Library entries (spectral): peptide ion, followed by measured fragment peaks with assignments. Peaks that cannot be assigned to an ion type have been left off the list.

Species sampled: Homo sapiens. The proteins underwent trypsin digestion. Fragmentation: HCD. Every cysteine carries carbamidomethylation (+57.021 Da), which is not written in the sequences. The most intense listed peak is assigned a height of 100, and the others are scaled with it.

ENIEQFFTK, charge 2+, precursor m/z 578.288
120.081: 57 "imm F", 129.103: 84 "y1-H2O", 130.087: 21 "y1-NH3", 147.113: 35 "y1", 200.140: 12 "NI-CO internal",
215.139: 14 "IE-CO internal", 226.083: 56 "b2-H2O", 228.135: 15 "NI internal", 230.150: 9 "y2-H2O", 243.134: 14 "IE internal",
244.093: 44 "b2", 248.161: 39 "y2", 339.168: 24 "b3-H2O", 387.168: 10 "EQF-H2O internal", 395.231: 39 "y3",
405.179: 9 "EQF internal", 468.211: 9 "b4-H2O", 542.297: 50 "y4", 653.333: 33 "y5-NH3", 670.359: 50 "y5",
781.391: 31 "y6-H2O", 799.401: 100 "y6", 912.485: 42 "y7"
Reliability: very strong, 99%

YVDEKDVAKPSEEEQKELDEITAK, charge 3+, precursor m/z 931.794
129.102: 79 "y1-H2O", 130.087: 13 "y1-NH3", 136.076: 69 "imm Y", 147.113: 29 "y1", 200.140: 23 "y2-H2O",
215.104: 7 "VD internal", 218.150: 39 "y2", 235.144: 100 "a2", 245.077: 15 "DE internal", 263.139: 29 "b2",
286.141: 7 "DVA internal", 319.198: 51 "y3", 355.163: 8 "DEK-H2O internal", 358.162: 9 "ELD internal", 373.173: 10 "DEK internal",
378.166: 39 "b3", 414.236: 49 "KDVA internal", 432.282: 22 "y4", 479.214: 8 "a4", 488.200: 13 "DEKD internal",
507.209: 16 "b4", 561.324: 27 "y5", 572.223: 8 "PSEEE internal", 635.304: 12 "b5", 676.352: 16 "y6",
700.280: 8 "PSEEEQ internal", 750.332: 33 "b6", 789.439: 19 "y7", 849.399: 20 "b7", 864.427: 9 "y15-H2O²⁺",
873.426: 54 "y15²⁺", 877.444: 9 "y23³⁺", 918.478: 33 "y8", 920.439: 31 "b8", 937.476: 10 "y16²⁺",
972.990: 13 "y17²⁺", 1002.980: 7 "b17²⁺", 1022.534: 7 "y18²⁺", 1046.572: 24 "y9", 1048.531: 18 "b9",
1080.038: 25 "y19²⁺", 1117.033: 7 "b19²⁺", 1144.089: 20 "y20²⁺", 1174.628: 11 "y10", 1181.549: 8 "b20²⁺",
1266.121: 18 "y22²⁺", 1303.682: 11 "y11", 1648.795: 7 "y14", 1745.841: 27 "y15"
Reliability: very strong, 99%

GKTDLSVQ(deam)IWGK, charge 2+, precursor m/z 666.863
129.103: 100 "y1-H2O", 130.087: 10 "y1-NH3", 147.113: 22 "y1", 159.092: 11 "imm W", 169.098: 13 "b2-NH3",
186.125: 88 "b2", 201.124: 8 "LS internal", 204.135: 36 "y2", 217.083: 8 "TD internal", 229.120: 9 "DL internal",
243.133: 7 "Q(deam)I internal", 269.162: 7 "b3-H2O", 287.173: 11 "b3", 390.214: 50 "y3", 402.200: 18 "b4",
503.300: 19 "y4", 515.284: 16 "b5", 632.349: 14 "y5", 638.350: 7 "y11²⁺", 657.864: 48 "parent-H2O²⁺",
731.416: 12 "y6", 818.445: 46 "y7", 925.497: 10 "b9-H2O", 931.531: 22 "y8", 943.520: 20 "b9",
1046.560: 29 "y9", 1129.598: 22 "b10", 1147.609: 71 "y10"
Reliability: very strong, 99%